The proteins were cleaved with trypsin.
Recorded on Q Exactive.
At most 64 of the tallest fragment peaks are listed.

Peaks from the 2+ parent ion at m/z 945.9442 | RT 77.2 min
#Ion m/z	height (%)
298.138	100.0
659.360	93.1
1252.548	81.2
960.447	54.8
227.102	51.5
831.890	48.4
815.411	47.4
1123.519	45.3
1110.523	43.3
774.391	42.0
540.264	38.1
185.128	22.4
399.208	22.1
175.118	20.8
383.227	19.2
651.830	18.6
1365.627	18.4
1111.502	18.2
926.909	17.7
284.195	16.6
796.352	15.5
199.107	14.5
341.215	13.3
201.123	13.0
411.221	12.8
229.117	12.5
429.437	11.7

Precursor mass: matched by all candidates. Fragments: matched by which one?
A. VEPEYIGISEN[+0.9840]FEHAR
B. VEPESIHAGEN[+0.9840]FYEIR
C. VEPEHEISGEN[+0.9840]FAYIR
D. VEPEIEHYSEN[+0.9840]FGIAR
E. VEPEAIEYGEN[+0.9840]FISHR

E, peptide VEPEAIEYGEN[+0.9840]FISHR. Match counts for b and y ions: 3 for A, 3 for B, 3 for C, 3 for D and 10 for E.

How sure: almost certain, 99%
Peak assignments: y1+ (175.12) | y3+ (399.21) | y5+ (659.36) | y6+ (774.39) | y8+ (960.45) | y9+ (1123.52) | y10+ (1252.55) | y11+ (1365.63) | y14++ (831.89) | b2+ (229.12) | a2+ (201.12) | int AI (185.13) | int EP-CO (199.11) | int EP (227.10) | int PEA (298.14) | int PEAI (411.22) | int PEAIE (540.26)